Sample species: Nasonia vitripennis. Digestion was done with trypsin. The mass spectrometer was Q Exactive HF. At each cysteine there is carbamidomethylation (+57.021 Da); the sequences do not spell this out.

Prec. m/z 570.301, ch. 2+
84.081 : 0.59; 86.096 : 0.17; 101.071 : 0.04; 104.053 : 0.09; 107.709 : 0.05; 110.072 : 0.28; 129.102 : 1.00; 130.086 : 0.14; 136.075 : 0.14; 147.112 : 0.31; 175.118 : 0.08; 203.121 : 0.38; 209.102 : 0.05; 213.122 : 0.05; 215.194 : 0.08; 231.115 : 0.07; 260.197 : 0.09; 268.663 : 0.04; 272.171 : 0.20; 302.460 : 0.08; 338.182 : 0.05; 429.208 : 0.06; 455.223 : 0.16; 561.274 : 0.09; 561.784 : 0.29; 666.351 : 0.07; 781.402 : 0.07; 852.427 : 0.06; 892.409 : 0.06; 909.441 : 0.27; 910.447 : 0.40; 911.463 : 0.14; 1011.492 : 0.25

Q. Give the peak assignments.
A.
y1: 147.112
y2: 260.197
y6: 781.402
y7: 910.447
y8: 1011.492
y1-H2O: 129.102
y1-NH3: 130.086
b2-NH3: 213.122
precursor-NH3++: 561.784
imm(K-NH3): 84.081
imm(L/I): 86.096
imm(Q): 101.071
imm(Y): 136.075

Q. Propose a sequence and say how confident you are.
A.
- KTEETYQLK (0.99)

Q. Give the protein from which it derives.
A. Peptidase M24 domain-containing protein (A0A7M7Q978), residues 248 to 256; the same sequence is also encoded elsewhere (other genes: 2).

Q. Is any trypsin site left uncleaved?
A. After K1; 1 in total.

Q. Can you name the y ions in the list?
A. y1, y2, y6, y7 and y8.

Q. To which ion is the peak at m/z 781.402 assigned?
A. The peak at m/z 781.402 comes from y6, that is, the last 6 residues (ETYQLK), charge 1+.